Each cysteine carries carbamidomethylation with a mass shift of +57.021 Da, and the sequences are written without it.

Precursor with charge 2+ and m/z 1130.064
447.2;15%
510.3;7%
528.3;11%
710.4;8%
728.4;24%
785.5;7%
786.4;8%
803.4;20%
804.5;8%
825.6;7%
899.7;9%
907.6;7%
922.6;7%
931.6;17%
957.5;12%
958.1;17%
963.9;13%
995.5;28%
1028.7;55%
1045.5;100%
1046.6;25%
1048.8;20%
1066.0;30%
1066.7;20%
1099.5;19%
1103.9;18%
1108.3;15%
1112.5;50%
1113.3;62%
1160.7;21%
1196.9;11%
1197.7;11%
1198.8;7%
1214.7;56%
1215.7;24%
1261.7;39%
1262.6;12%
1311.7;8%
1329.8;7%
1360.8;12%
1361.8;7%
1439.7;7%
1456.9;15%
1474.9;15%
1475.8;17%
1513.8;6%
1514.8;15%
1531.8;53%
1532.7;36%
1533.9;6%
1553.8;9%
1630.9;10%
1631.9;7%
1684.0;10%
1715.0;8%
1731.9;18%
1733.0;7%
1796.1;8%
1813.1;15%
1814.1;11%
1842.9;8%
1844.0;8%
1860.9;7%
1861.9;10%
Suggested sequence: GNVKETVGNVTDNKNLENEGK
Reliability: near certain
Modifications: none | Backbone bonds with an ion: 14 of 20 | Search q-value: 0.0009 | Neutral mass: 2258.113 Da | Order taken from the database: G1-K4, N15-L16, N18-E19, G20-K21
Fragment ions: {"y4+": 447.2, "b5-H2O+": 510.3, "b5+": 528.3, "b7-H2O+": 710.4, "b7+": 728.4, "b8+": 785.5, "y7-NH3+": 786.4, "y7+": 803.4, "y7+ isotope": 804.5, "b9+": 899.7, "y8+": 931.6, "b19++": 1028.7, "y9+": 1045.5, "y9+ isotope": 1046.6, "b11+": 1099.5, "y10+": 1160.7, "b12-NH3+": 1197.7, "b12-NH3+ isotope": 1198.8, "b12+": 1214.7, "b12+ isotope": 1215.7, "y11+": 1261.7, "y11+ isotope": 1262.6, "b13-NH3+": 1311.7, "y12+": 1360.8, "y12+ isotope": 1361.8, "b14-NH3+": 1439.7, "b14+": 1456.9, "y13+": 1474.9, "y13+ isotope": 1475.8, "y14-H2O+": 1513.8, "y14-NH3+": 1514.8, "y14+": 1531.8, "y14+ isotope": 1532.7, "b15-NH3+": 1553.8, "y15+": 1630.9, "y15+ isotope": 1631.9, "b16+": 1684.0, "y16-NH3+": 1715.0, "y16+": 1731.9, "y16+ isotope": 1733.0, "y17-H2O+": 1842.9, "y17-H2O+ isotope": 1844.0, "y17+": 1860.9}

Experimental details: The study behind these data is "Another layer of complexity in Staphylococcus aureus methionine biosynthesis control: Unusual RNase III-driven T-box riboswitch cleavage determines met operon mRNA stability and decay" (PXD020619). The specimen is from Staphylococcus aureus subsp. aureus str. Newman. Experimental condition: strain: Newman; material: cells; medium: chemically defined medium without methionine; treatment: methionine addition after methionine deprivation; dose: 10 mM methionine. Protein digestion was performed with trypsin. MS2 resolution: low (0.5 m/z tolerance).